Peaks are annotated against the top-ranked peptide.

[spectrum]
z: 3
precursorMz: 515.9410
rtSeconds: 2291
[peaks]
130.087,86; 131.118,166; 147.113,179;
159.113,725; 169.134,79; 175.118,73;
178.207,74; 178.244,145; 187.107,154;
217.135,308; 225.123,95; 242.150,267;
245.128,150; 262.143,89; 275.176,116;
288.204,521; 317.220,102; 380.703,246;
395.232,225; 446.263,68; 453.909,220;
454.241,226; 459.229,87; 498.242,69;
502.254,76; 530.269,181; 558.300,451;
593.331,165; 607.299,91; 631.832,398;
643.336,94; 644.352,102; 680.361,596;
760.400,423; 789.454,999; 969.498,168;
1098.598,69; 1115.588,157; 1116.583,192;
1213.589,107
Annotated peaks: {"y1": 147.113, "y2": 262.143, "y6": 644.352, "y9": 1115.588, "y9 2+": 558.300, "y10 2+": 631.832, "y11 2+": 680.361, "y11 3+": 453.909, "b2": 187.107, "y1-NH3": 130.087, "a2": 159.113, "int. ERPA": 454.241, "y9 M+1": 1116.583}
Ranking:
#1 SVPFWERPATLDK	0.99
Modified residues: none; Calculated mass: 1544.7987 Da; Error: +1.6 ppm; Order not shown by the fragments: S1-V2, W5-R7, P8-L11

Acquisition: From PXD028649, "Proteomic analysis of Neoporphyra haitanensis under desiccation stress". Sample origin: Pyropia haitanensis. The protease here was trypsin. MS/MS on Orbitrap Fusion Lumos, fragmentation by HCD.